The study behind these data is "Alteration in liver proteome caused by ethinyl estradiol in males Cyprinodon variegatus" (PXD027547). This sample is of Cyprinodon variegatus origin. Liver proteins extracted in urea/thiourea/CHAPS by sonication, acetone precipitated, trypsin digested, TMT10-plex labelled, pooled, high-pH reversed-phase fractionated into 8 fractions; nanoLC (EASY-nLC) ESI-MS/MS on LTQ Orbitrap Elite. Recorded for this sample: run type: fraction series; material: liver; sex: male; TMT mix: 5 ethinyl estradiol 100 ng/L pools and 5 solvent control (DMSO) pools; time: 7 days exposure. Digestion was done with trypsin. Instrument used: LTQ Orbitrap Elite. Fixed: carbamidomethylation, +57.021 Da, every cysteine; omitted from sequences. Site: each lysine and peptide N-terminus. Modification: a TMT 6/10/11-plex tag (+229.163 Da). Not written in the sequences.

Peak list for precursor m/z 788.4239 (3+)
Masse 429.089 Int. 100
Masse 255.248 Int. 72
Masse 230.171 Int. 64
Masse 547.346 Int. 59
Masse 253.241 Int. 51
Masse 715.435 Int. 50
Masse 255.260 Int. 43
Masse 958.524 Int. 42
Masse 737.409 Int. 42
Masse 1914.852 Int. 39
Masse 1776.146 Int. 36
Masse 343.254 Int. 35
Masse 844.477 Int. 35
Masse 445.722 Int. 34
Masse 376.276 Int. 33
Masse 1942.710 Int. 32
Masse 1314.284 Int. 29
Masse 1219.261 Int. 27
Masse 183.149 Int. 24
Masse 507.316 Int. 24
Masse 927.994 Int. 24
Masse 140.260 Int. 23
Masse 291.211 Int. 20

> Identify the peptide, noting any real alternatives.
{"IFGPAENEPLSLEETMK": "99%"}

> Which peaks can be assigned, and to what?
mz,ion
230.17,intact tag
547.35,b3
715.44,b5
958.52,b7
737.41,y4
343.25,b1
844.48,b6
376.28,y1
507.32,y2

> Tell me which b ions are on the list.
b1, b3, b5, b6 and b7.